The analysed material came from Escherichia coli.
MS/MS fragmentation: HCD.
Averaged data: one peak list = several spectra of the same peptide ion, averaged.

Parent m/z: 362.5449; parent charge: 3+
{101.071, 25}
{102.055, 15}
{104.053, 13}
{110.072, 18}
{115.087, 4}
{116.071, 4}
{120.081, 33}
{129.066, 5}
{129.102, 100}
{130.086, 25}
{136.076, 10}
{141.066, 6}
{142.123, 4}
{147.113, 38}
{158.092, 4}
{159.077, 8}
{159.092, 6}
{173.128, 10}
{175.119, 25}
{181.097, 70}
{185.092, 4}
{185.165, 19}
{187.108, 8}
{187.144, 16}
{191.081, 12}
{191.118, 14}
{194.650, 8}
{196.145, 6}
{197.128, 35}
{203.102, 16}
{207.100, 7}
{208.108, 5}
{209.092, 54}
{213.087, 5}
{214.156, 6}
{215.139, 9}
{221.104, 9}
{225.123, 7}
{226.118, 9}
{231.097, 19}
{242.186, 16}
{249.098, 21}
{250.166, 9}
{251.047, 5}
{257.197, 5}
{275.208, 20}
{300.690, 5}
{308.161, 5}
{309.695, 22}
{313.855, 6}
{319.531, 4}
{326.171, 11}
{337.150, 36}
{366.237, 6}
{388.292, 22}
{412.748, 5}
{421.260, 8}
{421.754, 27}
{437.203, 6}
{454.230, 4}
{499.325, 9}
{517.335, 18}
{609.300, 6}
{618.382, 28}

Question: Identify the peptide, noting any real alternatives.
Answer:
1. EPQLTELKK	99%

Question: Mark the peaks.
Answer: immonium Q = 101.071, a1+ = 102.055, y1-H2O+ = 129.102, y1-NH3+ = 130.086, y1+ = 147.113, y3++ = 194.650, b2-H2O+ = 209.092, y4-H2O++ = 250.166, y2-H2O+ = 257.197, y2+ = 275.208, y5-H2O++ = 300.690, y5++ = 309.695, y8+++ = 319.531, b3-H2O+ = 337.150, y6++ = 366.237, y3+ = 388.292, y7-H2O++ = 421.260, y7-NH3++ = 421.754, y4-H2O+ = 499.325, y4+ = 517.335, y5+ = 618.382